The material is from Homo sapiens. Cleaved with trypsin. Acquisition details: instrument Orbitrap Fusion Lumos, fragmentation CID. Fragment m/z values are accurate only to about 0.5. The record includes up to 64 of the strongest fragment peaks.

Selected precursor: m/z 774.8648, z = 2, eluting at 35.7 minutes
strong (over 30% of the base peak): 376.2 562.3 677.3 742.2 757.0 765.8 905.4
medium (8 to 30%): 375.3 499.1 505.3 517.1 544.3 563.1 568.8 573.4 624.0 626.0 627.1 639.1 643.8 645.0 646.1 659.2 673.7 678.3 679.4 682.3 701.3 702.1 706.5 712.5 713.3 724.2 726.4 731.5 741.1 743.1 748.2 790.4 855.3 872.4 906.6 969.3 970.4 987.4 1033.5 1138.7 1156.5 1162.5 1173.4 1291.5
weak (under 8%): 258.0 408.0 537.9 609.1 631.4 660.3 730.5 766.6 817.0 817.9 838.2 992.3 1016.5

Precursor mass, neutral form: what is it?
A neutral mass of 1547.715 Da follows from (m/z − 1.00728) × 2.

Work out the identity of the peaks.
ion	m/z
y1	376.2
y2	505.3
y3	562.3
y4	677.3
y5	790.4
y6	905.4
y7	1033.5
y8	1162.5
y9	1291.5
b2	258.0
b7	872.4
b8	987.4
b10	1173.4
y3-H2O	544.3
y7-NH3	1016.5
b4-NH3	499.1
b5-NH3	627.1
b6-NH3	742.2
b7-NH3	855.3
b8-H2O	969.3
precursor-H2O(2+)	765.8
y4 iso1	678.3
b6-NH3 iso1	743.1
y6 iso1	906.6

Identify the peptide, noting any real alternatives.
QEEEQDLDGEK(tmt)
ID confidence: confident, 99%
Alternative assignments: none close

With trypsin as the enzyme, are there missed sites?
Count: 0.

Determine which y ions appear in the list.
y1, y2, y3, y4, y5, y6, y7, y8 and y9.

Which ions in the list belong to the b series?
b2, b7, b8 and b10.